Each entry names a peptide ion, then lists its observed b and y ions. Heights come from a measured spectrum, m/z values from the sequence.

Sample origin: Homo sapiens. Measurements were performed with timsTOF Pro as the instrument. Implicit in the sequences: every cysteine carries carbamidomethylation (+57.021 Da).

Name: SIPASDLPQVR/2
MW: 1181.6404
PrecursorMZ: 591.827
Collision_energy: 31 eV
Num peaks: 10
274.187 517 y2
402.246 500 y3
456.245 431 b5
499.299 884 y4
612.383 436 y5
684.356 241 b7
727.410 557 y6
814.442 896 y7
885.479 551 y8
982.532 999 y9

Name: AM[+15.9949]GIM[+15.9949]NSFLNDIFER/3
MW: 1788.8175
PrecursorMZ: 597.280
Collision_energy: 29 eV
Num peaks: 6
276.101 676 b3
389.185 424 b4
451.230 453 y3
564.314 999 y4
679.341 676 y5
793.384 639 y6

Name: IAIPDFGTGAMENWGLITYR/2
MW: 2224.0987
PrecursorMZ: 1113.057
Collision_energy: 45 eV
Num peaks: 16
439.230 639 y3
510.292 919 b5
552.314 909 y4
657.361 889 b6
665.398 689 y5
714.382 739 b7
722.420 669 y6
815.430 799 b8
908.499 999 y7
943.488 839 b10
1022.542 849 y8
1074.529 629 b11
1151.584 929 y9
1282.625 440 y10
1410.683 729 y12
1511.731 350 y13

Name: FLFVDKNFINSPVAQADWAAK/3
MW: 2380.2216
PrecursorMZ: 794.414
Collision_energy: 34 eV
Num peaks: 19
218.150 800 y2
261.160 544 b2
395.198 903 y7++
408.228 480 b3
475.266 532 y4
507.297 557 b4
528.777 672 y10++
572.293 685 y11++
590.293 410 y5
661.330 493 y6
663.348 442 b11++
750.419 371 b6
789.389 999 y7
860.426 794 y8
959.495 135 y9
1011.530 346 b8
1056.547 563 y10
1143.579 391 y11
1257.622 275 y12

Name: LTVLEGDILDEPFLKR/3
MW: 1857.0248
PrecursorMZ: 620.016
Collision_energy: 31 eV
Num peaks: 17
303.214 532 y2
314.207 487 b3
330.713 700 y5++
416.298 376 y3
509.290 772 y8++
563.366 525 y4
565.832 798 y9++
660.419 350 y5
716.378 960 y12++
772.920 999 y13++
789.462 661 y6
842.464 389 b15++
904.489 422 y7
1017.573 460 y8
1130.657 117 y9
1245.684 551 y10
1431.748 506 y12

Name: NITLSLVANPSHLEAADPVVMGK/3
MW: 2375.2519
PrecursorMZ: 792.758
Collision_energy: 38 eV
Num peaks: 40
204.134 195 y2
228.134 251 b2
329.182 148 b3
335.175 119 y3
434.243 397 y4
442.266 114 b4
529.298 464 b5
533.312 139 y5
565.300 114 y11++
624.341 233 b12++
630.364 795 y6
633.829 195 y12++
677.345 130 y13++
725.872 202 y14++
741.451 63 b7
745.391 134 y7
745.404 164 b14++
782.893 83 y15++
812.488 289 b8
816.428 152 y8
818.412 307 y16++
867.946 264 y17++
873.955 170 b17++
887.466 193 y9
922.481 199 b18++
924.488 267 y18++
926.531 188 b9
968.004 999 y19++
972.015 49 b19++
1016.508 190 y10
1021.549 197 b20++
1024.546 540 y20++
1075.070 500 y21++
1087.070 193 b21++
1115.580 195 b22++
1129.592 195 y11
1131.612 152 y22++
1266.651 114 y12
1450.736 202 y14
1564.779 148 y15

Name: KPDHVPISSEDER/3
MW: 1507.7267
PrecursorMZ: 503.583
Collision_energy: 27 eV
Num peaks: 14
304.162 706 y2
419.188 507 y3
437.743 824 b8++
466.720 373 y8++
478.241 571 b4
548.231 349 y4
577.309 626 b5
635.263 587 y5
642.297 500 y11++
674.362 555 b6
722.295 896 y6
787.446 738 b7
835.379 999 y7
932.432 500 y8

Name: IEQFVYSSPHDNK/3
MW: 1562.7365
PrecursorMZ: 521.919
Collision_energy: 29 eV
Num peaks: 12
243.134 551 b2
376.183 629 y3
392.683 850 y7++
474.215 653 y8++
513.242 598 y4
518.261 621 b4
610.294 409 y5
652.301 496 b11++
661.312 535 y11++
784.358 999 y7
947.422 165 y8
1046.490 739 y9

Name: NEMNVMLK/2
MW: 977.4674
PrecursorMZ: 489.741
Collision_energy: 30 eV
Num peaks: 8
244.093 999 b2
375.133 551 b3
391.237 991 y3
490.306 559 y4
588.245 703 b5
604.349 464 y5
735.389 839 y6
864.432 416 y7

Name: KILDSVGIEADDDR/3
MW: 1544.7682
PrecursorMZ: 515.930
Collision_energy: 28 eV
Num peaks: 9
405.173 623 y3
520.200 344 y4
557.329 513 b5
591.237 863 y5
656.398 714 b6
713.419 376 b7
720.279 999 y6
826.503 454 b8
890.385 772 y8

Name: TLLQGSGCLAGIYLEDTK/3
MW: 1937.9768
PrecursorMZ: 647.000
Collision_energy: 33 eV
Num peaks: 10
513.303 763 b5
600.335 409 b6
605.314 999 y5
657.357 576 b7
768.377 631 y6
817.387 201 b8
881.461 493 y7
938.483 437 y8
1009.520 527 y9
1058.530 215 b11